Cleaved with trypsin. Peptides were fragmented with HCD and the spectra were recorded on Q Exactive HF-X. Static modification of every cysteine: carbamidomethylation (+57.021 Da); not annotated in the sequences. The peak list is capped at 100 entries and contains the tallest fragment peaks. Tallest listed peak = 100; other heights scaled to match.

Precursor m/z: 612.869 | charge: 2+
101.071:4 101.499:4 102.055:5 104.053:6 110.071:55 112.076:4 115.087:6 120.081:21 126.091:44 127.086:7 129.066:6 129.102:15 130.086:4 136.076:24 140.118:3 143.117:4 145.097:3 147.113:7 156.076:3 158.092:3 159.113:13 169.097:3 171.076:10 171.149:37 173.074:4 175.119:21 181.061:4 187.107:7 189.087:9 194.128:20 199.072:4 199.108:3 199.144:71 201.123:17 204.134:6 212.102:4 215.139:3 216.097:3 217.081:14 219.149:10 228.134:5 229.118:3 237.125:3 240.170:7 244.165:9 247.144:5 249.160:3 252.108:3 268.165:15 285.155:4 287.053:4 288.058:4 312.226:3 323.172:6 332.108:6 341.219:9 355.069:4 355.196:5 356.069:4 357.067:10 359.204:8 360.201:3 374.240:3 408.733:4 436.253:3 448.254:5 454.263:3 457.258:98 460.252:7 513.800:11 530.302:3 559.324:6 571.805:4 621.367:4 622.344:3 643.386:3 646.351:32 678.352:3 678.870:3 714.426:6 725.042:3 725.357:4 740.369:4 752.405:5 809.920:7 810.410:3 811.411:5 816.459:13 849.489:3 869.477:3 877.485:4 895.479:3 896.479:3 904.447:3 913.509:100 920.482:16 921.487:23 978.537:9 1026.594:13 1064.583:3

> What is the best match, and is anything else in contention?
VVIPK(ac)SVTPSR, 0.99

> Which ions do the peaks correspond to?
- Imm-K(ac)-17, 126.09
- Imm-K(ac), 143.12
- y1-17, 158.09
- internal SV-28, 159.11
- internal SV-18, 169.10
- a2, 171.15
- y1, 175.12
- internal SV, 187.11
- internal TP, 199.11
- b2, 199.14
- internal VT, 201.12
- internal PK(ac)-28, 240.17
- internal PK(ac), 268.17
- b3, 312.23
- internal PK(ac)S, 355.20
- y3, 359.20
- b7-18^2, 374.24
- y7^2, 408.73
- y8-18^2, 448.25
- internal PK(ac)SV, 454.26
- y8^2, 457.26
- y4, 460.25
- y9^2, 513.80
- y5, 559.32
- y6, 646.35
- y7, 816.46
- y8-17, 896.48
- y8, 913.51
- y9, 1026.59

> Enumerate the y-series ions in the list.
y1, y3, y4, y5, y6, y7, y8 and y9.

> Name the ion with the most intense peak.
m/z 913.509 is identified as y8, representing the last 8 residues (PKSVTPSR), charge 1+.